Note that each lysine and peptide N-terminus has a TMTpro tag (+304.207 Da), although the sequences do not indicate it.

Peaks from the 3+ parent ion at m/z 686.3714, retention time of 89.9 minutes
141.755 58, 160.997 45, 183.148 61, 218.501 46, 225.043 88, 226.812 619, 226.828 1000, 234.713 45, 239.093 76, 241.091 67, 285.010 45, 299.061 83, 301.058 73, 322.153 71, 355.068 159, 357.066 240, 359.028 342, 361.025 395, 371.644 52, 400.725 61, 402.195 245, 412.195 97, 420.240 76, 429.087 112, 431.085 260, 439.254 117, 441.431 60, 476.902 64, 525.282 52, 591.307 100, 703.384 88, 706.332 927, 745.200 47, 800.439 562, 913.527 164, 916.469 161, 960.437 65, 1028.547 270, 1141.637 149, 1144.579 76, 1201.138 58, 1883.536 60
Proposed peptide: DNGDPLLDLPWQITR 99%
Modified residues: only the fixed ones
Elemental formula: C86[13C]7H146N22[15N]2O28
Monoisotopic mass: 2056.0914 Da
Mass error: +0.5 ppm
Cleavages seen: 8 of 14
Observed mass: 2056.092 Da
Order not shown by the fragments: N2-G3, P5-L6, W11-R15
Peak identities:
141.755 58 "?", 160.997 45 "?", 183.148 61 "?", 218.501 46 "?", 225.043 88 "?", 226.812 619 "?", 226.828 1000 "?", 234.713 45 "?", 239.093 76 "?", 241.091 67 "?", 285.010 45 "?", 299.061 83 "?", 301.058 73 "?", 322.153 71 "?", 355.068 159 "?", 357.066 240 "?", 359.028 342 "?", 361.025 395 "?", 371.644 52 "?", 400.725 61 "y6²⁺", 402.195 245 "?", 412.195 97 "int. PWQ", 420.240 76 "b1", 429.087 112 "?", 431.085 260 "?", 439.254 117 "int. DPLL", 441.431 60 "?", 476.902 64 "?", 525.282 52 "int. LPWQ", 591.307 100 "b3", 703.384 88 "y5", 706.332 927 "b4", 745.200 47 "?", 800.439 562 "y6", 913.527 164 "y7", 916.469 161 "b6", 960.437 65 "?", 1028.547 270 "y8", 1141.637 149 "y9", 1144.579 76 "b8", 1201.138 58 "?", 1883.536 60 "?"

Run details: Proteins were cut into peptides with trypsin. Instrument used: Orbitrap Fusion Lumos.